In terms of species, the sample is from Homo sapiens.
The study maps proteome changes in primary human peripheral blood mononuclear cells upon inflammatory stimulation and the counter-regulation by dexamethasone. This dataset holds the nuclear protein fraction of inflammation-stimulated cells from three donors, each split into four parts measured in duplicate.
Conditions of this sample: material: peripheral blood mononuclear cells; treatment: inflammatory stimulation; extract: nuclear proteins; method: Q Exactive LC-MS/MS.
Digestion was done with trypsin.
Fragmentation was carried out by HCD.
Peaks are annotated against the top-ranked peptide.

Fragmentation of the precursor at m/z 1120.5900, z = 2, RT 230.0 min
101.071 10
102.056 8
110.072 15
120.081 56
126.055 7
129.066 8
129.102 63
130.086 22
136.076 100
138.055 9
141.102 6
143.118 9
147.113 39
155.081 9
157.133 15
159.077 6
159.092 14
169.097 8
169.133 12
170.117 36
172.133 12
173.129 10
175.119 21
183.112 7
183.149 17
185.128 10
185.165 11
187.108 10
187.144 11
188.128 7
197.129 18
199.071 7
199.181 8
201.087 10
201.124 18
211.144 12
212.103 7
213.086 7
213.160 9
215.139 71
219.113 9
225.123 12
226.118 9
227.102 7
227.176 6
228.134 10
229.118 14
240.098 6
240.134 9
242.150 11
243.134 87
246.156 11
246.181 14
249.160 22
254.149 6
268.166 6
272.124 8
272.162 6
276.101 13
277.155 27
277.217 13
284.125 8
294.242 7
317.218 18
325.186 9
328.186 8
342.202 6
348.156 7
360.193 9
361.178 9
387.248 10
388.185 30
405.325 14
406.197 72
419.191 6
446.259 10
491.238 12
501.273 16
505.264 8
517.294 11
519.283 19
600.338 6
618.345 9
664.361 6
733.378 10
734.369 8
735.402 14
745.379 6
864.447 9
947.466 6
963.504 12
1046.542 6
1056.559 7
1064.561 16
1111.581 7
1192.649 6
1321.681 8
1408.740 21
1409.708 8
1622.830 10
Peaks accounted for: y1 +K 147.113, y2 +V 246.181, y3 +A 317.218, y4 +E 446.259, y5 +A 517.294, y6 +F 664.361, y7 +A 735.402, y8 +E 864.447, y9 +V 963.504, y10 +T 1064.561, y11 +K 1192.649, y12 +E 1321.681, y13 +S 1408.740, y15 +DV 1622.830, b2 +EI 243.134, b3 +Y 406.197, b4 +L 519.283, b5 +V 618.345, b6 +D 733.378, y1-H2O 129.102, y1-NH3 130.086, y10-H2O 1046.542, b2-H2O 225.123, b3-H2O 388.185, b4-H2O 501.273, b5-H2O 600.338, a1 102.056, a2 215.139, parent-H2O^2 1111.581, internal VS-H2O 169.097, internal TV-CO 173.129, internal TV-H2O 183.112, internal LV-CO 185.165, internal VS 187.108, internal EA 201.087, internal TV 201.124, internal LV 213.160, internal AF 219.113, internal VE 229.118, internal IY-CO 249.160, internal AEA 272.124, internal IY 277.155, internal LVD 328.186, internal EAF 348.156, internal EAFA 419.191, Imm-F 120.081, Imm-Y 136.076
Suggested sequence: EIYLVDVSEKTVEAFAEAVK
Chance of being right: 99%
Modified residues: none
Calculated monoisotopic mass: 2239.1624 Da
Precursor mass error: +1.4 ppm
Intensity explained: 64%
Bonds covered: 18 of 19
Protein match: Protein mono-ADP-ribosyltransferase PARP14 (PARP14, Q460N5)
Organism: Homo sapiens
Precursor neutral mass: 2239.165 Da
Residues whose order the peaks leave open: E1-I2